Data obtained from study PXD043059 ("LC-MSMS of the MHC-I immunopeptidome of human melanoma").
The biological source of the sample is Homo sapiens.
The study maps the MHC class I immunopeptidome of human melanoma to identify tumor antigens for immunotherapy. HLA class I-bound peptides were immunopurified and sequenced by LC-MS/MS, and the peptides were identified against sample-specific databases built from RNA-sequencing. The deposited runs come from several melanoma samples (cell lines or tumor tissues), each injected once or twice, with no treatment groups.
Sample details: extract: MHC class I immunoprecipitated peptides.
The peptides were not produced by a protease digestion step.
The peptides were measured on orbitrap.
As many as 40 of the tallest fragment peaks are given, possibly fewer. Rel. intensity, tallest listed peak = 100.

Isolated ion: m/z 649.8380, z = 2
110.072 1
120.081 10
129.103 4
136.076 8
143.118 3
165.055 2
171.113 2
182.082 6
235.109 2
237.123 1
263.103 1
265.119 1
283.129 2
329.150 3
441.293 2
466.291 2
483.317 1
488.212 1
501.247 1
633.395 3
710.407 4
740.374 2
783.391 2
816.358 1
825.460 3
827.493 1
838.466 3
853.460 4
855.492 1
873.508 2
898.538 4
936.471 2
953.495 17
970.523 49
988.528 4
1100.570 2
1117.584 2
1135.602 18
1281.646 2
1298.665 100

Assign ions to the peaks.
y1 (182.08), y2 (329.15), y6 (816.36), b2 (171.11), b4 (483.32), b7 (855.49), b8 (970.52), b9 (1117.58), b4-NH3 (466.29), b6-NH3 (710.41), b7-NH3 (838.47), b8-NH3 (953.50), b9-NH3 (1100.57), a2 (143.12), p (1298.67), int DF-CO (235.11), int DF (263.10), int PFQD (488.21), immonium F (120.08), immonium Y (136.08)

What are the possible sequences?
* AVRRPFQDFY	99%

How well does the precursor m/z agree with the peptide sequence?
We calculate m/z 649.8357, so the error is +3.6 ppm.